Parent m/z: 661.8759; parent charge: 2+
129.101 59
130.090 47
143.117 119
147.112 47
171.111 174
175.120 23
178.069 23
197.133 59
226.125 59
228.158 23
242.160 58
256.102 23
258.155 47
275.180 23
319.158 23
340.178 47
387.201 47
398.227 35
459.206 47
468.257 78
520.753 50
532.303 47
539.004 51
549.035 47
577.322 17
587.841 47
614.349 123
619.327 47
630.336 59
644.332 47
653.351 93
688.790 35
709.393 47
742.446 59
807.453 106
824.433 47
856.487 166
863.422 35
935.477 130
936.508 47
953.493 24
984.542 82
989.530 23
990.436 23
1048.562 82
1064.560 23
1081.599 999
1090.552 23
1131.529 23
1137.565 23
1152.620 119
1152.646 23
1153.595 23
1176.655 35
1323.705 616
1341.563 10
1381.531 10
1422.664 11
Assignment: GLAPQNKPELQK
Match confidence: secure, 99%
Share of listed intensity explained: 53%
Bonds covered: 9 of 11
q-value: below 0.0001
Species: Homo sapiens
Precursor neutral mass: 1321.737 Da
Residues the ladder does not order: G1-L2, P8-E9
Interpreted peaks: 1081.599: y9+ | 171.111: b2+ | 856.487: y7+ | 935.477: b9+ | 614.349: y5+ | 143.117: a2+ | 653.351: prec-NH3++ | 984.542: y8+ | 1048.562: b10+ | 468.257: b9++ | 129.101: y1-H2O+ | 742.446: y6+ | 147.112: y1+ | 709.393: b7+ | 532.303: y9-H2O++ | 1176.655: b11+ | 1064.560: y9-NH3+ | 1152.646: y10+

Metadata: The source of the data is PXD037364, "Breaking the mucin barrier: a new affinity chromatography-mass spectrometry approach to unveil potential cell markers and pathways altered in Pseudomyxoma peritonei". The study covers Homo sapiens and Trypanosoma cruzi cruzi. Digestion of the proteins employed trypsin. Acquisition was done on TripleTOF 6600.